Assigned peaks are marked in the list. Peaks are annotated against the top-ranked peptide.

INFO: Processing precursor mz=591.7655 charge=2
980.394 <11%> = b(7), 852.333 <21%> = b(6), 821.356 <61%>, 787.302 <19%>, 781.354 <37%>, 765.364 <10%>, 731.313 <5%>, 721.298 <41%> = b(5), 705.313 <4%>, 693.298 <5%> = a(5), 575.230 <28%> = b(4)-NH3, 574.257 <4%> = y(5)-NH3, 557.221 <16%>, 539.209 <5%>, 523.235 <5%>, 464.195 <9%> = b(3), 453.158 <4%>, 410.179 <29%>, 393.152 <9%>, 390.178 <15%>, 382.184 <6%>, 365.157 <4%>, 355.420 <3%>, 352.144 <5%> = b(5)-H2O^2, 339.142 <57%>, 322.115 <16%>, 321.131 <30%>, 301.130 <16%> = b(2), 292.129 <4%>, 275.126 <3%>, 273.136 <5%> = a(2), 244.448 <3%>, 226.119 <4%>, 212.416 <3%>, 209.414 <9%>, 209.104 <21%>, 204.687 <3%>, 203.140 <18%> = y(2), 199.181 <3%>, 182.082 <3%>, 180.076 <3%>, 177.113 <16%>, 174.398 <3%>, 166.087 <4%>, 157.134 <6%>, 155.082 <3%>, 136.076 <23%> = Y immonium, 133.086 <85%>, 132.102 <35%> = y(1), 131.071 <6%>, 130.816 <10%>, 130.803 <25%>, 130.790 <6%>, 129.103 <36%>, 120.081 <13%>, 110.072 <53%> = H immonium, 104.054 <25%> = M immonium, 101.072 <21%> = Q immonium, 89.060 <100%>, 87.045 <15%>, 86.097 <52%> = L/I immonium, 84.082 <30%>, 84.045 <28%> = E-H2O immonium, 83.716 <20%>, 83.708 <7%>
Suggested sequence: YHYQEMQAL
Match probability: 0.99
Modifications: none | Formula: C53H75N13O16S | Mass error: -0.9 ppm | Matched intensity: 34% | From protein: E1A-binding protein p400 (EP400, Q96L91) | Protein positions: 371-379 | Measured neutral mass: 1181.516 Da | Order taken from the database: Y1-H2, Q4-E5

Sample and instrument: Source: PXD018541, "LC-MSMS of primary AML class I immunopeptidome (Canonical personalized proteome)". The origin of the sample is Homo sapiens. Conditions of this sample: material: leukemic blasts; clinical group: acute myeloid leukemia; extract: MHC class I peptides. These peptides were analyzed without prior protease digestion. Instrument of acquisition: Q Exactive HF.